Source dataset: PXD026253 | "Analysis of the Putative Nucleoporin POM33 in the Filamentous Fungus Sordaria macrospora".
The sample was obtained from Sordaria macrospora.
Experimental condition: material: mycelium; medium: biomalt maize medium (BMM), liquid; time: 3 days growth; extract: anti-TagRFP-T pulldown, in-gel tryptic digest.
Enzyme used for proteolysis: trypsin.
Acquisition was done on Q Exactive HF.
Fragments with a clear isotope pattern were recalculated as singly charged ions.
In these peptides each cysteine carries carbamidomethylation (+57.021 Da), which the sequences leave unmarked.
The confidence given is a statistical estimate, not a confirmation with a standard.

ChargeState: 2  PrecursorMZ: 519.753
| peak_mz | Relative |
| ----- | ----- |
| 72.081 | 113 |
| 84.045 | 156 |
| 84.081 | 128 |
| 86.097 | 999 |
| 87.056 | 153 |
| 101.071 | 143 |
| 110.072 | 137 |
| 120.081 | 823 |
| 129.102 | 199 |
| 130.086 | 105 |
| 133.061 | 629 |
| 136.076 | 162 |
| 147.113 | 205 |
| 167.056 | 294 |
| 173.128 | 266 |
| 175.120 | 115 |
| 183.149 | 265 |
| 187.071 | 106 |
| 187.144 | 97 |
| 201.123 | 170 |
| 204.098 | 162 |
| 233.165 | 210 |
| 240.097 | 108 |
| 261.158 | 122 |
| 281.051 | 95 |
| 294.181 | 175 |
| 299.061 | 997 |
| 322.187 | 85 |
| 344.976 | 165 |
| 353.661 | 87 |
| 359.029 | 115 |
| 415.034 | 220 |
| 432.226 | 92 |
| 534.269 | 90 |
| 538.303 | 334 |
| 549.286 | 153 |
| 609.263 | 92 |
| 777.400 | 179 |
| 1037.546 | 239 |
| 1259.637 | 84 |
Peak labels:
133.061	y1 +N
204.098	y2 +A
432.226	b4
187.071	y2-NH3
84.045	imm. Q-NH3
86.097	imm. L/I
87.056	imm. N
101.071	imm. Q
120.081	imm. F
First choice: LGFNFQQAN
Match probability: 0.70
Neutral mass: 1037.491 Da